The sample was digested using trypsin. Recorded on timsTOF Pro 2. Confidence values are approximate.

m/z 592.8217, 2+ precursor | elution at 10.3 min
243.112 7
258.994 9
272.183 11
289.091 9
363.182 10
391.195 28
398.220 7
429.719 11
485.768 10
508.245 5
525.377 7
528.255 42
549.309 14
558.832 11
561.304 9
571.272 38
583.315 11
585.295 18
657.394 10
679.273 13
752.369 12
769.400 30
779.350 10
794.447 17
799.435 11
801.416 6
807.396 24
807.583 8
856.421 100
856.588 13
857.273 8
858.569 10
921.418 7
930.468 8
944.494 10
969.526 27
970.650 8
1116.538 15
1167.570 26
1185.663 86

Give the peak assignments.
391.195 → y3
528.255 → y4
549.309 → y9^2
657.394 → b6
752.369 → y6-NH3
769.400 → y6
794.447 → b7
856.421 → y7
969.526 → y8

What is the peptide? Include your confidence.
SKLSQLHESR (firm, 99%)

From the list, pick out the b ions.
b6 and b7.

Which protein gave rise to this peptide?
Epidermal growth factor receptor substrate 15-like 1 (EPS15L1, Q9UBC2), residues 545 to 554.